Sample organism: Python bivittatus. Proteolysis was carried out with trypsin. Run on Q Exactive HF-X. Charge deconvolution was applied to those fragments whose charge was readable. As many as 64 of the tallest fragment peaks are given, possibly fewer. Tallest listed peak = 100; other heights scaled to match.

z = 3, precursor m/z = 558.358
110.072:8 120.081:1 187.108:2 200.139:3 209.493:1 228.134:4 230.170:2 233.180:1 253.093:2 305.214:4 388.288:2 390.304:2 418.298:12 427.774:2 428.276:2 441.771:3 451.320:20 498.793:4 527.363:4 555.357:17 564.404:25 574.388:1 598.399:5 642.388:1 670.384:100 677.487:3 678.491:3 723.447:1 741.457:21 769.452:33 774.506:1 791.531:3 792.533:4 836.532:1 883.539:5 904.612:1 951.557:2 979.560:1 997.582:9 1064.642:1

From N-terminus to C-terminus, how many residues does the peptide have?
It has 9 residues.

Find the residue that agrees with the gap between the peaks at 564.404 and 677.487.
Gap 113.083: leucine or isoleucine (L/I), residue mass 113.084.

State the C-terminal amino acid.
Lysine [K].

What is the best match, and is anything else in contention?
[TMTpro]-LHDVINILK[TMTpro] (very high, 99%)

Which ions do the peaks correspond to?
Imm-H 110.072, internal IN-CO 200.139, internal IN 228.134, internal HD 253.093, cleaved tag 305.214, a1 390.304, b1 418.298, b5++ 441.771, y1 451.320, b6++ 498.793, a2 527.363, b2 555.357, y2 564.404, a3 642.388, b3 670.384, y3 677.487, a4 741.457, b4 769.452, y4-NH3 774.506, y4 791.531, y5 904.612, b6-NH3 979.560